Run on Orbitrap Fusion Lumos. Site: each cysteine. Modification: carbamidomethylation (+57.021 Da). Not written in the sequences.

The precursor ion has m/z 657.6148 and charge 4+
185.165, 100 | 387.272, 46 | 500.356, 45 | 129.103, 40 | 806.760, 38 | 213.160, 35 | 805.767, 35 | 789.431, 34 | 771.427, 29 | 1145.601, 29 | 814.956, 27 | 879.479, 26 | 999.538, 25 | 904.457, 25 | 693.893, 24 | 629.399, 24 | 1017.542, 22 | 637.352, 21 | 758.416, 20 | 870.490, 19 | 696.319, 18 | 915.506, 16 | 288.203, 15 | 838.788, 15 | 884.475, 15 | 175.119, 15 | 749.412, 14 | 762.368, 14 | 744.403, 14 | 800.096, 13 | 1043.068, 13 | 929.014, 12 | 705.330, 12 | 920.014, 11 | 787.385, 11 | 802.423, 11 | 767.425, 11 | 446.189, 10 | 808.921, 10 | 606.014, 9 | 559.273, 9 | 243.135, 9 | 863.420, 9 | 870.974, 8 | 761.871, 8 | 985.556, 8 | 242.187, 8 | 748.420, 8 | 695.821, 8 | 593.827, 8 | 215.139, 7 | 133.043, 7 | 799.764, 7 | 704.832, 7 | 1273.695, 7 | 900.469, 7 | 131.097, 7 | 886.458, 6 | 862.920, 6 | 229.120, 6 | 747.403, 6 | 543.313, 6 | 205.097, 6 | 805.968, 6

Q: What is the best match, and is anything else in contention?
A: LVDSKDIVELELKQLDCEIVIR, probability 0.99

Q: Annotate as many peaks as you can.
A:
m/z 175.119: y1
m/z 288.203: y2
m/z 387.272: y3
m/z 500.356: y4
m/z 629.399: y5
m/z 789.431: y6
m/z 904.457: y7
m/z 1017.542: y8
m/z 1145.601: y9
m/z 1273.695: y10
m/z 637.352: y10++
m/z 693.893: y11++
m/z 758.416: y12++
m/z 814.956: y13++
m/z 879.479: y14++
m/z 929.014: y15++
m/z 985.556: y16++
m/z 1043.068: y17++
m/z 767.425: y19+++
m/z 805.767: y20+++
m/z 838.788: y21+++
m/z 213.160: b2
m/z 543.313: b5
m/z 771.427: b7
m/z 870.490: b8
m/z 999.538: b9
m/z 920.014: b16++
m/z 749.412: y12-H2O++
m/z 870.974: y14-NH3++
m/z 185.165: a2
m/z 215.139: int. EL-CO
m/z 229.120: int. DI
m/z 242.187: int. LK
m/z 243.135: int. EL
m/z 446.189: int. DSKD
m/z 133.043: imm. C(cam)

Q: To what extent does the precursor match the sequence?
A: Computed m/z 657.6136, giving +1.9 ppm error.

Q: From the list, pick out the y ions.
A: y1, y2, y3, y4, y5, y6, y7, y8, y9, y10, y11, y12, y13, y14, y15, y16, y17, y19, y20 and y21.

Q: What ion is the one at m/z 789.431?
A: m/z 789.431 is due to y6, that is, the last 6 residues (CEIVIR), charge 1+.

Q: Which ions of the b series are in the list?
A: b2, b5, b7, b8, b9 and b16.